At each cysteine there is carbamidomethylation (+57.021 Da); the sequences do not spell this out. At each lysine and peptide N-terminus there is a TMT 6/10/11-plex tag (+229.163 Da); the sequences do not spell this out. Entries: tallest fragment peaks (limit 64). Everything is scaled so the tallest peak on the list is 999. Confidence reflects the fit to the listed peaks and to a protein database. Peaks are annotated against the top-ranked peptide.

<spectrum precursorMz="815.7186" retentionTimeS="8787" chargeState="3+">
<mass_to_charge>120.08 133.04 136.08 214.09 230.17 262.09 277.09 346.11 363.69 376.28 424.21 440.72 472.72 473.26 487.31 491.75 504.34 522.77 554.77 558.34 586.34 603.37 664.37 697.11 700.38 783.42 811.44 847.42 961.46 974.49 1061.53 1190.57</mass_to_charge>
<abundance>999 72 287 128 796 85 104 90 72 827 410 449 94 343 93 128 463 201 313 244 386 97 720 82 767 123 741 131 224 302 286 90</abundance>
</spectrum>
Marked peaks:
- 376.28: y1 +K
- 504.34: y2 +Q
- 664.37: y3 +C
- 811.44: y4 +F
- 974.49: y5 +Y
- 1061.53: y6 +S
- 1190.57: y7 +E
- 473.26: b3 +EGG
- 586.34: b4 +L
- 700.38: b5 +N
- 847.42: b6 +M(+15.99)
- 961.46: b7 +N
- 487.31: y2-17
- 783.42: b6-64
- 558.34: a4
- 262.09: int. NM(+15.99)
- 277.09: int. M(+15.99)E
- 120.08: immonium F
- 133.04: immonium C(cam)
- 136.08: immonium Y
- 230.17: tag ion
Proposed peptides:
1. EGGLNM(+15.99)NFM(+15.99)ESYFCQK | 0.99
Modifications: oxidation on M6 and oxidation on M9
Molecular formula: C100[13C]8H163N23[15N]2O33S3
Precursor mass error: +5.0 ppm
Matched intensity: 80%
Species: Homo sapiens
Measured neutral mass: 2444.134 Da
Order taken from the database: E1-G3, F8-M9

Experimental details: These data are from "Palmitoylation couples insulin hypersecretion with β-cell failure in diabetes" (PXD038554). Sample species: Mus musculus. Sample details: material: pancreatic islets; extract: acyl-RAC palmitoylated protein enrichment. The sample was digested using trypsin. The experiment used Q Exactive HF as its mass spectrometer.